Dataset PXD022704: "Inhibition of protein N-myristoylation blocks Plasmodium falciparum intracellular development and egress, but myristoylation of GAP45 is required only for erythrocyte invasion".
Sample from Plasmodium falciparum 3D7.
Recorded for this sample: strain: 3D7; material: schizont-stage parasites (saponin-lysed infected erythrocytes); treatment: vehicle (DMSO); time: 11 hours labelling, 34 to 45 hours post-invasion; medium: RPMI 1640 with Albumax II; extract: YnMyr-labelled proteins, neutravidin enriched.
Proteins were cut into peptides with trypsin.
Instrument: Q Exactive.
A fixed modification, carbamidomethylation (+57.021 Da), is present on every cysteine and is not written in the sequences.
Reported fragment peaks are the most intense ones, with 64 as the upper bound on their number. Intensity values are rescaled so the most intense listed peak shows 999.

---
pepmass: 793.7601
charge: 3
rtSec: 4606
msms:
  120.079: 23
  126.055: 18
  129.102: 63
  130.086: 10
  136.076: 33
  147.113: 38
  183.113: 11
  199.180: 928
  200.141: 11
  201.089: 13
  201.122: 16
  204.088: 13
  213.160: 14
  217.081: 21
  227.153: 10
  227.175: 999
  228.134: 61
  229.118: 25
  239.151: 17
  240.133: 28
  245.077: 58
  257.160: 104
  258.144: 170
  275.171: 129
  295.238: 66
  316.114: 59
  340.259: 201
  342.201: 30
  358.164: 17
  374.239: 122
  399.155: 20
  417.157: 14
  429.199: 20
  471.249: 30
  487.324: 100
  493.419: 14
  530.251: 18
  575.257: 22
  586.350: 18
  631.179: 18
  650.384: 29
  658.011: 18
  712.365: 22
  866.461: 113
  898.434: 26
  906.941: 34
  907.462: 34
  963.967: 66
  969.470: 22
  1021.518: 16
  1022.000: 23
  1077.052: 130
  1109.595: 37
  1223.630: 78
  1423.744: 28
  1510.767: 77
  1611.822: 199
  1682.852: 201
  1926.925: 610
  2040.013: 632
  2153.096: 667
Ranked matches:
1) ILILDEATSSLDNKSEYLVQK [secure, 99%]
Modifications: none | Formula: C105H175N25O37 | Calculated monoisotopic mass: 2378.2581 Da | Explained intensity: 91% | Bonds covered: 14 of 20 | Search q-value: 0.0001 | Organism: Plasmodium falciparum
Explained peaks: [(147.11, "y1"), (275.17, "y2"), (374.24, "y3"), (487.32, "y4"), (650.38, "y5"), (866.46, "y7"), (1223.63, "y10"), (1423.74, "y12"), (1510.77, "y13"), (1611.82, "y14"), (1682.85, "y15"), (1926.93, "y17"), (963.97, "y17^2+"), (2040.01, "y18"), (2153.10, "y19"), (1077.05, "y19^2+"), (227.18, "b2"), (340.26, "b3"), (129.10, "y1-H2O"), (130.09, "y1-NH3"), (257.16, "y2-H2O"), (258.14, "y2-NH3"), (199.18, "a2"), (183.11, "SL-H2O internal"), (200.14, "VQ-CO internal"), (201.09, "EA internal"), (201.12, "SL internal"), (213.16, "LV internal"), (217.08, "SE internal"), (228.13, "VQ internal"), (229.12, "LD internal"), (245.08, "DE internal"), (316.11, "DEA internal"), (342.20, "ILD internal"), (429.20, "LDEA internal"), (136.08, "imm(Y)")]